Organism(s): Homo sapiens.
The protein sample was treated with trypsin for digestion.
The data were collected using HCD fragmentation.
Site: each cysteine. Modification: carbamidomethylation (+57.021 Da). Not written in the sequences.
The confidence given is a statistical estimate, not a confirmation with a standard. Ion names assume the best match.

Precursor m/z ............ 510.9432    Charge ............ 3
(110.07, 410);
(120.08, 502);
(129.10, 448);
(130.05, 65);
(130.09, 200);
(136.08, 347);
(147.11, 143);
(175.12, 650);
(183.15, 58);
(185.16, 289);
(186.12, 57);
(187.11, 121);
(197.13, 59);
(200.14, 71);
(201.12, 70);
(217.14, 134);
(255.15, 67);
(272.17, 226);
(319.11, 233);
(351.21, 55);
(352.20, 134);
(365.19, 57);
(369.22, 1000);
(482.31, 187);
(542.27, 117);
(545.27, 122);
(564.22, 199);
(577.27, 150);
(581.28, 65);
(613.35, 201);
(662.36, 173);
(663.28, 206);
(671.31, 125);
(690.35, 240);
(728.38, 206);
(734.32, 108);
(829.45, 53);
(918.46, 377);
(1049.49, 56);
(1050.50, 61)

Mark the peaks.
[(136.08, "immonium Y"), (175.12, "y1"), (255.15, "y2-NH3"), (272.17, "y2"), (351.21, "y3-H2O"), (352.20, "y3-NH3"), (369.22, "y3"), (482.31, "y4"), (577.27, "b4"), (613.35, "y5"), (662.36, "a5"), (690.35, "b5"), (728.38, "y6"), (918.46, "b7"), (1049.49, "b8"), (1050.50, "b8 13C")]

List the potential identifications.
QREYLLDMIPPR - 99%

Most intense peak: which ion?
m/z 369.22, ion y3, the last 3 residues (PPR), charge 1+.

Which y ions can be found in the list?
y1, y2, y3, y4, y5 and y6.

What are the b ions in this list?
b4, b5, b7 and b8.

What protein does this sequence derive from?
Transcriptional repressor p66-alpha (GATAD2A, Q86YP4), residues 613 to 624 (not unique: other genes encoding it, 1).